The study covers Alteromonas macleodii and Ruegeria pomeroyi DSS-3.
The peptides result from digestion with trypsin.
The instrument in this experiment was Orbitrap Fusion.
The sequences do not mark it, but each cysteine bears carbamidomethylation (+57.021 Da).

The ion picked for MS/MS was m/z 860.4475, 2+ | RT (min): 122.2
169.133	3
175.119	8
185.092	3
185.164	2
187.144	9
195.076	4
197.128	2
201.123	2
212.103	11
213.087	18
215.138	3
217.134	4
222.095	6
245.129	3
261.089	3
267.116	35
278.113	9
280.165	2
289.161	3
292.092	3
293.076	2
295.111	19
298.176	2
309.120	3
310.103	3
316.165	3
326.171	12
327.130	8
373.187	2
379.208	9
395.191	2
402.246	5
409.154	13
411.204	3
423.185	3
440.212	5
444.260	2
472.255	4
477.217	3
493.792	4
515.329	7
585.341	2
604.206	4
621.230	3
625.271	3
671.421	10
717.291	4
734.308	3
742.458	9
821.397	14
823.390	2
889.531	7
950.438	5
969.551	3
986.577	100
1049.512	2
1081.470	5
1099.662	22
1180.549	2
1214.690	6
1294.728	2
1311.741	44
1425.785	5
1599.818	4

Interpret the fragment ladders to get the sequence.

The uncharged mass of the precursor at m/z 860.4475 (2+) is 1718.880 Da.

y ions read from the C-terminal end; the starting point is water plus a proton (19.018):
y1 175.119: +156.101 = R
y2 289.161: +114.042 = N
y3 402.246: +113.085 = L/I
y4 515.329: +113.083 = L/I
y ion 671.421: +156.092 = maybe R, or G + V; order not shown
y ion 742.458: +71.037 = A
y ion 889.531: +147.073 = F
y ion 986.577: +97.046 = P
y ion 1099.662: +113.085 = L/I
y ion 1214.690: +115.028 = D
y ion 1311.741: +97.051 = P
y ion 1425.785: +114.044 = N
Taking the last y ion from MH+ leaves 294.10 = maybe F + M(+15.99), or M + Y; order not shown

b-ion series, N-terminus onward, starting at 1.007 (a proton):
b2 295.111: +294.104 = maybe F + M(+15.99), or M + Y; order not shown
b3 409.154: +114.043 = N
b5 621.230: +212.076 = maybe D + P; order not shown

Result: <gap 294.104>NPDLPFA<gap 156.092>LLNR, incomplete where a mass is shown. L = Leu or Ile.

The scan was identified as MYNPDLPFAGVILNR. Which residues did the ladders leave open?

Gap 294.104 -> MY (294.104)
Gap 156.092 -> GV (156.090)
Whole peptide: calculated 1718.881 Da, measured 1718.880.

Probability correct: 0.99
Assignments:
mz,ion
175.119,y1
185.092,internal-PD-28
212.103,internal-NP
213.087,internal-PD
217.134,internal-PF-28
245.129,internal-PF
267.116,a2
278.113,internal-YN
289.161,y2
295.111,b2
316.165,internal-PFA
326.171,internal-PDL
327.130,internal-NPD
373.187,internal-PFAG
402.246,y3
409.154,b3
440.212,internal-NPDL
472.255,internal-PFAGV
493.792,y9^2
515.329,y4
585.341,internal-PFAGVI
604.206,b5-17
621.230,b5
671.421,y6
717.291,b6-17
742.458,y7
889.531,y8
969.551,y9-17
986.577,y9
1099.662,y10
1214.690,y11
1311.741,y12
1425.785,y13